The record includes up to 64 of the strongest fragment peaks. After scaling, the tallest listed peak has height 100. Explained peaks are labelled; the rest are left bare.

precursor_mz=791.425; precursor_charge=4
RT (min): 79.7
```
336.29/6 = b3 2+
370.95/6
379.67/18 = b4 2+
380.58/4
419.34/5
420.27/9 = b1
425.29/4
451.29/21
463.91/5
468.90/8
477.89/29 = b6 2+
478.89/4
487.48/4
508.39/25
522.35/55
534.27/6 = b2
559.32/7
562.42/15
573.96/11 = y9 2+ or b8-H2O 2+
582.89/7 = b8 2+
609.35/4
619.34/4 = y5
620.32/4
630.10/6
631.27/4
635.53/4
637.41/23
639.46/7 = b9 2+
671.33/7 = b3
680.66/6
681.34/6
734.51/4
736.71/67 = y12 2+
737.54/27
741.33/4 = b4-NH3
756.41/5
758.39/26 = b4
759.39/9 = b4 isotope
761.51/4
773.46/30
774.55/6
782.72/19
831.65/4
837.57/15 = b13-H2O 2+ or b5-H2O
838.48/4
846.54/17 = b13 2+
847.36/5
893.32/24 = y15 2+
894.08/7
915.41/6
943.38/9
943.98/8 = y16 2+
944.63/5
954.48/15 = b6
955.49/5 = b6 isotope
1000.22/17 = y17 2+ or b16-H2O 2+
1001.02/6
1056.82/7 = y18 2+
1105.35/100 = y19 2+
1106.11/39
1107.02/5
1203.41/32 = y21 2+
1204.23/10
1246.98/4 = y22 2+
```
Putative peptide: [TMTpro]-DNHSPVPIITPTDPIDREIEFLPSR
How sure: almost certain
Formula: C135[13C]7H225N35[15N]2O44 | Calculated monoisotopic mass: 3161.6682 Da | Share of listed intensity explained: 52% | Backbone bonds with an ion: 11 of 24 | Measured neutral mass: 3161.671 Da | Order taken from the database: P5-V6, P11-D13, P14-E20, F21-R25

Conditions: The origin of the sample is Homo sapiens. Recorded for this sample: strain: neuroblastoma cell line expressing inducible ALK-BirA*; material: cells; extract: streptavidin pull-down of biotinylated proteins. The digestion used trypsin. Mass spectrometer: Orbitrap Fusion Lumos. Fragmentation method: CID. Fragment masses are of low resolution, good to about 0.5 m/z.